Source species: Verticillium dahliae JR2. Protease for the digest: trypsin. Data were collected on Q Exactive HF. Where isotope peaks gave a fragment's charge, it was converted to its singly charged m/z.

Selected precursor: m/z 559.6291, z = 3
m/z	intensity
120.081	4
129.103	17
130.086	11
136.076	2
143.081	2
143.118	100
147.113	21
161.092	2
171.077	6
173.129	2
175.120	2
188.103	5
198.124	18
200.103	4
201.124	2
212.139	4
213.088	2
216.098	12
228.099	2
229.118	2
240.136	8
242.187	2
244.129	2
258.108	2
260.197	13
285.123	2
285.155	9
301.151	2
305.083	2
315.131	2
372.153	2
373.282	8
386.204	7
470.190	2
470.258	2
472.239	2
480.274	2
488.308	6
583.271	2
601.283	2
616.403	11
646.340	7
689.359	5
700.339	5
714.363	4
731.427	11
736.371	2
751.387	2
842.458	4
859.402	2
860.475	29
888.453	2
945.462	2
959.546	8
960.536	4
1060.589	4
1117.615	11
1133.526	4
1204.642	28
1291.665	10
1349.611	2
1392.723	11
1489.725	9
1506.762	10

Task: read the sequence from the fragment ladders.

Precursor m/z 559.6291 at 3+ works out to 1675.865 Da neutral mass.

y ladder (C-terminus first), start = water + proton (19.018):
y1 147.113: +128.095 = K
y2 260.197: +113.084 = L/I
y3 373.282: +113.085 = L/I
y4 488.308: +115.026 = D
y5 616.403: +128.095 = K
y6 731.427: +115.024 = D
y7 860.475: +129.048 = E
y8 959.546: +99.071 = V
y9 1060.589: +101.043 = T
y10 1117.615: +57.026 = G
y11 1204.642: +87.027 = S
y12 1291.665: +87.023 = S
y13 1392.723: +101.058 = T
y14 1506.762: +114.039 = N
Beyond the last y ion, up to the whole peptide (MH+): 170.11 = L/I with the terminal +57.02

With a proton (1.007) as the starting point, the b ladder from the N-terminus reads:
b2 285.155: +284.148 = tentatively Q + R, order unknown
b3 386.204: +101.049 = T

Record: peptide (cam)-INTSSGTVEDKDILK, matched; mass 1675.863 Da, calculated. The masses do not tell L from I, so that choice is not read from the ladders.

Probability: 0.85
Ion assignments: y1-18 (129.103) | y1-17 (130.086) | a1 (143.118) | y1 (147.113) | int(TV-28) (173.129) | int(NT-28) (188.103) | int(TV) (201.124) | int(NT) (216.098) | int(VE) (229.118) | y2-18 (242.187) | int(DK) (244.129) | y2 (260.197) | b2 (285.155) | y3 (373.282) | b3 (386.204) | int(VEDK) (472.239) | y8(2+) (480.274) | y4 (488.308) | y5 (616.403) | y12(2+) (646.340) | y6 (731.427) | y7-18 (842.458) | y7 (860.475) | y8 (959.546) | y9 (1060.589) | y10 (1117.615) | y11 (1204.642) | y12 (1291.665) | y13 (1392.723) | y14-17 (1489.725) | y14 (1506.762)